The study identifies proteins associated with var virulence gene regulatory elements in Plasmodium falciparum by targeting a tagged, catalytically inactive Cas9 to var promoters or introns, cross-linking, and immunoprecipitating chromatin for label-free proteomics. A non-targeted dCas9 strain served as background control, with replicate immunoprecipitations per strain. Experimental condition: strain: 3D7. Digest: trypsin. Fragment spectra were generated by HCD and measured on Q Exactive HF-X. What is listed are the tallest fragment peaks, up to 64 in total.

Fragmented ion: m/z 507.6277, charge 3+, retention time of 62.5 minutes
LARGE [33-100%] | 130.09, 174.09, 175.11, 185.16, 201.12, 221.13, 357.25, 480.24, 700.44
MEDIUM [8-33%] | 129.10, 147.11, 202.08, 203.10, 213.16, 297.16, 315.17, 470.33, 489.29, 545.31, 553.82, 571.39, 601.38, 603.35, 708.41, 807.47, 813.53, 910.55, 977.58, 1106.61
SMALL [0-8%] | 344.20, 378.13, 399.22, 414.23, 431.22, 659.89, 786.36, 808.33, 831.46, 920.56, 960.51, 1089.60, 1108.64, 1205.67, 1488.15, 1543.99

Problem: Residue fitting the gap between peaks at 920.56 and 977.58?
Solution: The two peaks differ by 57.02; this matches glycine (G), residue mass 57.02.

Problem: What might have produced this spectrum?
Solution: TTIVEGLVYRIEK (confidence 99%)

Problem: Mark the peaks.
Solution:
147.11,y1
708.41,y5
807.47,y6
920.56,y7
977.58,y8
489.29,y8++
1106.61,y9
553.82,y9++
1205.67,y10
603.35,y10++
659.89,y11++
203.10,b2
129.10,y1-H2O
130.09,y1-NH3
1089.60,y9-NH3
175.11,a2
399.22,int(IVEG)

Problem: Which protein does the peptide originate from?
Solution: Heat shock protein 101 (PF3D7_1116800, Q8IIJ8), residues 242 to 254.

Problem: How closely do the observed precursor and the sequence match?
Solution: That is an error of +0.2 ppm, since the calculated m/z is 507.6276.

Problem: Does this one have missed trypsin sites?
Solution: Missed sites: 1, after R10.

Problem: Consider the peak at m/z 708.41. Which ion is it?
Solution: Ion y5 is the peak at m/z 708.41: the last 5 residues (YRIEK), charge 1+.